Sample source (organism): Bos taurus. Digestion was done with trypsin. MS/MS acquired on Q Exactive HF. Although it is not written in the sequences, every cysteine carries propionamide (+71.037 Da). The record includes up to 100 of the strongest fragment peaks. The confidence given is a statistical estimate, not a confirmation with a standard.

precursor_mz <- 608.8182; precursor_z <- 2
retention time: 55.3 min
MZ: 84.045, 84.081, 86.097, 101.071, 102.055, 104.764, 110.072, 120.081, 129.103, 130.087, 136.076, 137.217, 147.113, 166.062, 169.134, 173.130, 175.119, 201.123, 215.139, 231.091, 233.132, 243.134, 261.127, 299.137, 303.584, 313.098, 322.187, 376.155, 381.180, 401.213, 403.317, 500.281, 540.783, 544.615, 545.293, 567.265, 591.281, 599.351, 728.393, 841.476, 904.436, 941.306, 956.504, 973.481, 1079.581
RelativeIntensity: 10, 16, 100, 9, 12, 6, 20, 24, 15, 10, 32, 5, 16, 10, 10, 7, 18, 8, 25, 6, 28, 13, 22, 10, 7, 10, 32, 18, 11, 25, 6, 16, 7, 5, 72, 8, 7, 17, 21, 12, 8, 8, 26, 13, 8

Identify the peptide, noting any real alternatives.
1. M[+15.9949]LDLEVVPER | 99%

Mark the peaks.
175.119 (y1) | 401.213 (y3) | 500.281 (y4) | 599.351 (y5) | 728.393 (y6) | 841.476 (y7) | 956.504 (y8) | 261.127 (b2) | 376.155 (b3) | 233.132 (a2) | 84.045 (E-H2O immonium) | 86.097 (L/I immonium) | 102.055 (E immonium)

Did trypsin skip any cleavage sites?
Zero missed sites.